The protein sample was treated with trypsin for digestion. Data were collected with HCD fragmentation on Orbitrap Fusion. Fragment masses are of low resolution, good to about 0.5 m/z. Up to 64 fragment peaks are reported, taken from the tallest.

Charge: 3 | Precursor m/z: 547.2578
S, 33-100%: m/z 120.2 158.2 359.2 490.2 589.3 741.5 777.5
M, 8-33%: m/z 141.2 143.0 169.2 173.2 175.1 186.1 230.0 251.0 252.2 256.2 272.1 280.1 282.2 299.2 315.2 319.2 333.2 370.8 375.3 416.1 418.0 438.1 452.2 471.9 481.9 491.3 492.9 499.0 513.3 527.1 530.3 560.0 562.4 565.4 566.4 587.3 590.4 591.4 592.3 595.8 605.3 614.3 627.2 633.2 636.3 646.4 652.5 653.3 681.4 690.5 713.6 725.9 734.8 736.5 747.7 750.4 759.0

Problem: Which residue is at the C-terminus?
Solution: Arginine (R).

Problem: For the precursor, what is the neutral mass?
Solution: 1638.752 Da [(m/z − 1.00728) × 3].

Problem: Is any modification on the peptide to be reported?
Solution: No reportable modification.

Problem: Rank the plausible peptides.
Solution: NAFMNGDLSTVMSPR [99%]

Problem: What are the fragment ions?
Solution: 120.2 (immonium F), 175.1 (y1), 186.1 (b2), 272.1 (y2), 333.2 (b3), 359.2 (y3), 490.2 (y4), 491.3 (y4+i), 589.3 (y5), 777.5 (y7)

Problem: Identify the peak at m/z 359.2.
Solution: At m/z 359.2 the ion is y3, which denotes the last 3 residues (SPR), charge 1+.

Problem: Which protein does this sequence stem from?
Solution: Cobaltochelatase subunit CobS (cobS, A0A1S1NV46), residues 256 to 270.

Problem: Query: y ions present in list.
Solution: y1, y2, y3, y4, y5 and y7.

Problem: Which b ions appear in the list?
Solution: b2 and b3.